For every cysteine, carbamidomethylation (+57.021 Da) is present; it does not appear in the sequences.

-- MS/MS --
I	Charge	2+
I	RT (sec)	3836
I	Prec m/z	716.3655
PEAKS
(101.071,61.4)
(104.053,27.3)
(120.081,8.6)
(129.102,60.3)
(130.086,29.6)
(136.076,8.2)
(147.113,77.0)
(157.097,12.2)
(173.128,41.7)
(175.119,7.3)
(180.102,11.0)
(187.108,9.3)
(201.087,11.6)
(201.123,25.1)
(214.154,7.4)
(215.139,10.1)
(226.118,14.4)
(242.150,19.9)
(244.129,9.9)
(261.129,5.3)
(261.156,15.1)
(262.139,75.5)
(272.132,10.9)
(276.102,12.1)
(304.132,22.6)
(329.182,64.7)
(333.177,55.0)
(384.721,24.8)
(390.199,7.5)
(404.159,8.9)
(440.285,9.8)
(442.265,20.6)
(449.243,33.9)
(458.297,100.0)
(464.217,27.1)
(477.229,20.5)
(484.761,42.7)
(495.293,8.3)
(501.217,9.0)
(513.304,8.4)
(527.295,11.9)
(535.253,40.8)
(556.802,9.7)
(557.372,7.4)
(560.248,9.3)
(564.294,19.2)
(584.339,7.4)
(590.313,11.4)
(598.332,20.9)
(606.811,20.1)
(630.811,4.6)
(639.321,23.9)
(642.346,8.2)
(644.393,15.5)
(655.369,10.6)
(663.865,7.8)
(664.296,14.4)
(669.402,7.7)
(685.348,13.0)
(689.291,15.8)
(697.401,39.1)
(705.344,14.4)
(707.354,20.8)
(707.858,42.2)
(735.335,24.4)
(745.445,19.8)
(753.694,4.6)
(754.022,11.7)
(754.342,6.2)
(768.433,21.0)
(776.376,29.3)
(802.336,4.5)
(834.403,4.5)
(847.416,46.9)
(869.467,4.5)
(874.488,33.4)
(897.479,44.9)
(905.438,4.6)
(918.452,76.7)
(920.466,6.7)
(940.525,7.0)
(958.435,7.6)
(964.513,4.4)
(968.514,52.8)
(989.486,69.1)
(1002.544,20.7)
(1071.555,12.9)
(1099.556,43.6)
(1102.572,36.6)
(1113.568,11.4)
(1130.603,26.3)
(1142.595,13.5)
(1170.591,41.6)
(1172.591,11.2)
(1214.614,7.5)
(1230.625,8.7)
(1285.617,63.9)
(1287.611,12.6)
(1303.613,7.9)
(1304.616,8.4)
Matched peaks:
- 147.113: y1
- 261.156: y2
- 390.199: y3
- 477.229: y4
- 590.313: y5
- 705.344: y6
- 776.376: y7
- 847.416: y8
- 918.452: y9
- 989.486: y10
- 1102.572: y11
- 1230.625: y12
- 201.123: b2
- 329.182: b3
- 442.265: b4
- 513.304: b5
- 584.339: b6
- 1170.591: b12
- 129.102: y1-H2O
- 130.086: y1-NH3
- 244.129: y2-NH3
- 606.811: y12-H2O++
- 495.293: b5-H2O
- 173.128: a2
- 101.071: imm. Q
Proposed peptide: SLQLAAAADLSENK isolated at M+1 (0.90)
Modified residues: none | Theoretical neutral mass: 1429.7413 Da | Explained intensity: 36% | Protein: PR domain zinc finger protein 2 (PRDM2, Q13029) | Protein positions: 1652-1665 | Measured neutral mass: 1430.716 Da (M+1 peak)

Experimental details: The sample is from Homo sapiens. For digestion, trypsin was used. Fragmentation mode: HCD.